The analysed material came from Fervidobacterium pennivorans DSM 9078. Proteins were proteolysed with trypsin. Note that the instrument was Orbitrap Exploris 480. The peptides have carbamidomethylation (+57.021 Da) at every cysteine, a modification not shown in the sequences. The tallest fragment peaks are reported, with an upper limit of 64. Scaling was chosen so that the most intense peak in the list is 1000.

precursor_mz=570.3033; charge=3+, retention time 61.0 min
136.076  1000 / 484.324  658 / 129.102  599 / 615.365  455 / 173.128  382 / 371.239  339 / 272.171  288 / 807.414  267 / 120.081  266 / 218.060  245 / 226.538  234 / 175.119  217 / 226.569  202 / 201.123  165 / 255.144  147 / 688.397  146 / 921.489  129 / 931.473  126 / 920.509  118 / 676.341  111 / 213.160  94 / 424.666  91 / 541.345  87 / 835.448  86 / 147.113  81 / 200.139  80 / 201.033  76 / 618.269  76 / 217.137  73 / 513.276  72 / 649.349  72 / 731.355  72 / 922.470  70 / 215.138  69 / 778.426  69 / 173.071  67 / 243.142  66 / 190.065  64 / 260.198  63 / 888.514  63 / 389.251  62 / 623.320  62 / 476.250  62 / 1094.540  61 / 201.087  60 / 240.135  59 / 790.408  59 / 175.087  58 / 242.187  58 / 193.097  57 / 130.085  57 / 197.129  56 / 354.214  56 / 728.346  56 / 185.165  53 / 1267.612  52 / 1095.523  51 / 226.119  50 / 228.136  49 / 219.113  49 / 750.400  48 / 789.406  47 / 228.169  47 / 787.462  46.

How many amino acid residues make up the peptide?
The peptide has 15 residues.

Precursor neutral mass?
That works out to 1707.888 Da: (m/z − 1.00728) × 3.

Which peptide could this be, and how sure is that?
1. SIIKTDSEGYMLVPR	firm

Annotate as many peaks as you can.
- 136.076: Y immonium
- 173.128: a2
- 175.119: y1
- 185.165: int(LV-CO)
- 197.129: int(VP)
- 201.123: b2
- 213.160: int(LV)
- 242.187: int(IK)
- 255.144: y2-NH3
- 272.171: y2
- 354.214: y3-NH3
- 371.239: y3
- 484.324: y4
- 615.365: y5
- 778.426: y6
- 835.448: y7
- 931.473: b9
- 1094.540: b10

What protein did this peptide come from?
DUF4382 domain-containing protein (Ferpe_0803, H9UBM6), residues 183 to 197.

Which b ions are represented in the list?
b2, b9 and b10.

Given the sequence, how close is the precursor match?
Expected m/z 570.3028; deviation +0.9 ppm.

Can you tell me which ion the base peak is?
The peak at m/z 136.076 is the ion Y immonium, which here means the immonium ion of tyrosine.